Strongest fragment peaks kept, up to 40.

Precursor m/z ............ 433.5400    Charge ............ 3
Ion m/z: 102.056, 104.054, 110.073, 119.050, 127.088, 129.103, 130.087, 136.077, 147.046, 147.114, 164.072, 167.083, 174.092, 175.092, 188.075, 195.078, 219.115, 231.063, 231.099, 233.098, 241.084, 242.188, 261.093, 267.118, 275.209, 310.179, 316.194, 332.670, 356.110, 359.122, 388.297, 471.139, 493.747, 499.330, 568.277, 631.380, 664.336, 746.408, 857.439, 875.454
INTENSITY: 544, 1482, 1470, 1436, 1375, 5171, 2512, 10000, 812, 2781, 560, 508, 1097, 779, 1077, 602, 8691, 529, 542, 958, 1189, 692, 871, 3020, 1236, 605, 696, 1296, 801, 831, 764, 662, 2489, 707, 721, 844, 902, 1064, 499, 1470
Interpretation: YMEEN[Deamidated]DQLKK
Chance of being right: 99%
Molecular formula: C55H87N13O21S
Monoisotopic mass: 1297.5860 Da
Cleavages seen: 7 of 9
Organism: Homo sapiens
Order taken from the database: M2-E3, D6-Q7
Marked peaks: 147.114 (y1 +K) | 275.209 (y2 +K) | 388.297 (y3 +L) | 631.380 (y5 +DQ) | 316.194 (y5++) | 746.408 (y6 +N[Deamidated]) | 875.454 (y7 +E) | 568.277 (y9++ +ME) | 129.103 (y1-H2O) | 130.087 (y1-NH3) | 499.330 (y4-NH3) | 857.439 (y7-H2O) | 493.747 (y8-H2O++) | 267.118 (a2) | 231.063 (internal N[Deamidated]D) | 233.098 (internal ME-CO) | 242.188 (internal LK) | 261.093 (internal ME) | 359.122 (internal N[Deamidated]DQ) | 102.056 (E immonium) | 104.054 (M immonium) | 136.077 (Y immonium)

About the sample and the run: The analysed material came from Homo sapiens. Proteins were cut into peptides with trypsin. Note that fragmentation was by HCD.